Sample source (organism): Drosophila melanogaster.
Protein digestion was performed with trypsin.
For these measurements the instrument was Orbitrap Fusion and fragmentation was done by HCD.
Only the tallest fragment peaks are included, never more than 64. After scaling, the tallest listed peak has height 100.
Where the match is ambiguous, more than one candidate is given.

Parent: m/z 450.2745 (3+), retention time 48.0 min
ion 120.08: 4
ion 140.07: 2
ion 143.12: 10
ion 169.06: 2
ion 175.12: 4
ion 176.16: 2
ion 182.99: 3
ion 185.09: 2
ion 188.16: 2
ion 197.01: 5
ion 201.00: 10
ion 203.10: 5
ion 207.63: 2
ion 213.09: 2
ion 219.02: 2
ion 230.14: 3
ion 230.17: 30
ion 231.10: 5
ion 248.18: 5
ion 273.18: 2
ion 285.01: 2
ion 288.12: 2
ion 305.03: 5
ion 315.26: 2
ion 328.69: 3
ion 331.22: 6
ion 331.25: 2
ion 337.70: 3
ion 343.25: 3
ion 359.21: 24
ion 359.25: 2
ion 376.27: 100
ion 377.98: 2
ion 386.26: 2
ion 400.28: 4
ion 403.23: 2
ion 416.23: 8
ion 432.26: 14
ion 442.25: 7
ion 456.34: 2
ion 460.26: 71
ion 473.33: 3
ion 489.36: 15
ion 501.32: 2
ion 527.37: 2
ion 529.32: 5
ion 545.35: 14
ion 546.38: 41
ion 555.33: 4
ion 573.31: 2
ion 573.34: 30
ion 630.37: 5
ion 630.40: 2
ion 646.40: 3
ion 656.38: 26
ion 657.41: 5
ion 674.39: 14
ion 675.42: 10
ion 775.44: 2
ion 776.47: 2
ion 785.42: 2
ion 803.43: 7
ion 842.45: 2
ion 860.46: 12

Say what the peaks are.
[(203.10, "int(TE-CO)"), (213.09, "int(TE-H2O)"), (230.17, "cleaved tag"), (231.10, "int(TE)"), (288.12, "int(TEG)"), (331.22, "a1"), (359.21, "b1"), (359.25, "y1-NH3"), (376.27, "y1"), (432.26, "a2"), (442.25, "b2-H2O"), (460.26, "b2"), (489.36, "y2"), (545.35, "a3"), (546.38, "y3"), (555.33, "b3-H2O"), (573.34, "b3"), (646.40, "a4"), (656.38, "b4-H2O"), (657.41, "y4-H2O"), (674.39, "b4"), (675.42, "y4"), (775.44, "a5"), (776.47, "y5"), (785.42, "b5-H2O"), (803.43, "b5"), (842.45, "b6-H2O"), (860.46, "b6")]

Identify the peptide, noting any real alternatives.
(tmt)-ETITEGIK(tmt) (very high, 99%)

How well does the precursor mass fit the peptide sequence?
By calculation the m/z is 450.2745, which means an error of +0.1 ppm.

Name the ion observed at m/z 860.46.
Ion: b6. m/z: 860.46. Corresponds to the first 6 residues (ETITEG), charge 1+.

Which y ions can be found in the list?
y1, y2, y3, y4 and y5.